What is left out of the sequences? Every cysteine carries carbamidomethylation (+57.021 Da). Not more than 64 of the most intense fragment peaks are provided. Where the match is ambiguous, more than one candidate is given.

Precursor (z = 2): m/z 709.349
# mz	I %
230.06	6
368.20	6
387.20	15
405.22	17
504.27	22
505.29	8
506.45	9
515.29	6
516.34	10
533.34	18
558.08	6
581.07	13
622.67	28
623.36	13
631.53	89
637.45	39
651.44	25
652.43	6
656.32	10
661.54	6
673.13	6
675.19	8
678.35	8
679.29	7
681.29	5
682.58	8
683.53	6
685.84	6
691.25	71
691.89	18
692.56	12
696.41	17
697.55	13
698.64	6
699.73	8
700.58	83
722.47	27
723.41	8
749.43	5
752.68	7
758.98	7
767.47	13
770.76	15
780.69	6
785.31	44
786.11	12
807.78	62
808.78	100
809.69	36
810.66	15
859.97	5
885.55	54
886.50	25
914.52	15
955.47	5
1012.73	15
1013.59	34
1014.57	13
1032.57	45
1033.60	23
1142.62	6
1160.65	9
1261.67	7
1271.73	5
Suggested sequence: GVTQFYAFVEEK
Chance of being right: 99%
Alternatives: -
Share of listed intensity explained: 49%
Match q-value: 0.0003
Protein match: RNA helicase (CHLRE_04g223850v5, A8IT25)
Precursor neutral mass: 1416.683 Da
Assigned peaks: 368.20 = b4-18; 387.20 = y3-18; 405.22 = y3; 504.27 = y4; 505.29 = y4 13C; 515.29 = b5-18; 516.34 = b5-17; 533.34 = b5; 581.07 = y9^2; 631.53 = y10^2; 651.44 = y5; 652.43 = y5 13C; 678.35 = b6-18; 696.41 = b6; 700.58 = precursor-18^2; 722.47 = y6; 723.41 = y6 13C; 749.43 = b7-18; 767.47 = b7; 885.55 = y7; 886.50 = y7 13C; 914.52 = b8; 1013.59 = b9; 1032.57 = y8; 1033.60 = y8 13C; 1160.65 = y9; 1261.67 = y10; 1271.73 = b11

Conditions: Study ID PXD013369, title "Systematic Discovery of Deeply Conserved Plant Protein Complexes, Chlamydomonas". Sample: Chlamydomonas reinhardtii. Sample conditions: run type: fraction series; strain: UTEX 2337 (cell wall-less); material: whole cells; extract: nuclear extract (CelLytic PN kit); method: size exclusion fractionation (BioSep-SEC-s4000), Orbitrap Fusion; fraction: 34. Peptides were generated by digestion with trypsin. Fragment tolerance: 0.5 m/z.